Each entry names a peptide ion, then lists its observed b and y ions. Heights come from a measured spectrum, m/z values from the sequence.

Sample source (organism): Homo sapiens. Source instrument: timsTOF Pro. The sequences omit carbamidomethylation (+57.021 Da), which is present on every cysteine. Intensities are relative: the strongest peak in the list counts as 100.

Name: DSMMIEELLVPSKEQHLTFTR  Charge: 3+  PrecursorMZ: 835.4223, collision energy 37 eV
334.107;49 <b3>
387.716;100 <y6^2+>
465.147;22 <b4>
524.283;29 <y4>
578.231;51 <b5>
580.315;52 <y9^2+>
623.831;61 <y10^2+>
637.367;40 <y5>
672.357;91 <y11^2+>
707.274;41 <b6>
721.891;61 <y12^2+>
774.426;29 <y6>
834.975;58 <y14^2+>
836.316;32 <b7>
899.497;56 <y15^2+>
902.484;40 <y7>
964.018;89 <y16^2+>
1020.560;75 <y17^2+>
1031.527;48 <y8>
1086.080;25 <y18^2+>
1343.707;66 <y11>
1345.638;43 <b12>

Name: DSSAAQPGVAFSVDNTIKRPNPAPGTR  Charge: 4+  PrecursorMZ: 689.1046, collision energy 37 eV
361.135;75 <b4>
714.305;75 <b8>
768.916;100 <y14^2+>
818.450;21 <y15^2+>
861.966;62 <y16^2+>
884.411;67 <b10>
935.500;46 <y17^2+>
971.019;85 <y18^2+>
1021.519;25 <b20^2+>
1049.064;19 <y20^2+>
1097.590;79 <y21^2+>

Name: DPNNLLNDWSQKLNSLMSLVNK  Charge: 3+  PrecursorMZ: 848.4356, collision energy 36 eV
441.173;73 <b4>
473.308;44 <y4>
554.257;57 <b5>
667.341;60 <b6>
687.892;85 <y12^2+>
691.381;44 <y6>
713.341;91 <b12^2+>
731.408;75 <y13^2+>
769.884;86 <b13^2+>
804.465;67 <y7>
824.448;88 <y14^2+>
881.961;57 <y15^2+>
896.411;36 <b8>
938.983;8 <y16^2+>
995.525;100 <y17^2+>
1005.540;38 <y9>
1082.490;32 <b9>
1109.089;99 <y19^2+>
1118.624;48 <y10>

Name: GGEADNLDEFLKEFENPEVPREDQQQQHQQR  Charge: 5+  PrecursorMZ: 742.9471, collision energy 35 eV
315.130;71 <b4>
476.739;59 <y7^2+>
540.768;49 <y8^2+>
544.200;28 <b6>
568.295;100 <y4>
789.380;41 <y12^2+>
824.412;13 <y6>
838.914;63 <y13^2+>
903.435;28 <y14^2+>
951.962;54 <y15^2+>
952.471;59 <y7>
1008.983;37 <y16^2+>
1211.560;35 <y19^2+>

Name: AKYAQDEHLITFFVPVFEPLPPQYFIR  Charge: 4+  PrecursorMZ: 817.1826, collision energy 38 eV
288.203;64 <y2>
460.753;100 <y7^2+>
528.759;67 <b9^2+>
585.301;73 <b10^2+>
709.359;97 <b12^2+>
726.393;34 <y5>
782.893;83 <b13^2+>
806.368;75 <b7>
823.446;50 <y6>
832.428;63 <b14^2+>
880.954;88 <b15^2+>
920.499;55 <y7>
930.488;99 <b16^2+>
1004.022;86 <b17^2+>
1033.583;37 <y8>
1130.636;24 <y9>
1663.848;33 <b14>

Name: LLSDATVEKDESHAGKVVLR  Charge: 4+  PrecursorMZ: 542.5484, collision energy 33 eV
288.203;53 <y2>
387.271;69 <y3>
483.796;64 <y9^2+>
486.340;29 <y4>
605.831;59 <y11^2+>
669.878;54 <y12^2+>
671.456;41 <y6>
734.399;43 <y13^2+>
742.493;67 <y7>
783.934;100 <y14^2+>
834.457;65 <y15^2+>
869.976;62 <y16^2+>
879.552;49 <y8>
927.489;6 <y17^2+>
966.584;38 <y9>
1095.627;20 <y10>
1210.654;17 <y11>
1338.749;6 <y12>
1467.791;48 <y13>

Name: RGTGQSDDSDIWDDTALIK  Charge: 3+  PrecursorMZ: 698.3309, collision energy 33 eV
373.281;42 <y3>
444.318;64 <y4>
500.258;100 <b5>
510.205;52 <b10^2+>
545.366;47 <y5>
566.747;53 <b11^2+>
587.290;59 <b6>
660.393;54 <y6>
702.317;33 <b7>
775.420;77 <y7>
817.344;42 <b8>
904.375;44 <b9>
961.499;38 <y8>
1019.402;92 <b10>
1132.487;16 <b11>
1189.610;19 <y10>

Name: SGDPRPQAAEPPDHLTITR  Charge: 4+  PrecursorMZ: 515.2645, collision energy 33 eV
260.088;100 <b3>
476.764;72 <y8^2+>
490.298;37 <y4>
525.291;78 <y9^2+>
740.441;58 <y6>
809.390;22 <b8>
855.468;55 <y7>
952.521;58 <y8>
1049.574;47 <y9>